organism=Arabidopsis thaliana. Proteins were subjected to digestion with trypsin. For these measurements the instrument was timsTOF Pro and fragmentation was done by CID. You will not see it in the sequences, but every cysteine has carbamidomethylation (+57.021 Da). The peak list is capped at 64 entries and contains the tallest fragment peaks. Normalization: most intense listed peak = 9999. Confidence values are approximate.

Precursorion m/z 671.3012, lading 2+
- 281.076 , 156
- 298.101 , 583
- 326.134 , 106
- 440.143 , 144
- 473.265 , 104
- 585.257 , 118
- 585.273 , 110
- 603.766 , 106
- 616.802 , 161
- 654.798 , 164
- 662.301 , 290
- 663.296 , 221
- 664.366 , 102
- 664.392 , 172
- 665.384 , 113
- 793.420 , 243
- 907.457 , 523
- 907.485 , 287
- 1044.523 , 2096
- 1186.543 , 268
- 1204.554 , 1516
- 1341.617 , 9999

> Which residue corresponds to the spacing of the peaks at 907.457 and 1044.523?
Peak-to-peak difference 137.066; matches histidine (H), residue mass 137.059.

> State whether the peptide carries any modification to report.
No modifications to list.

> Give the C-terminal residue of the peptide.
Arginine (R).

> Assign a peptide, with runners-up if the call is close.
* HCHNESTSTLR (confidence 99%)

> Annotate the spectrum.
ion	m/z
y6+	664.366
y7+	793.420
y8+	907.457
y9+	1044.523
y10+	1204.554
b2+	298.101
y10-H2O+	1186.543
prec-H2O++	662.301
prec+	1341.617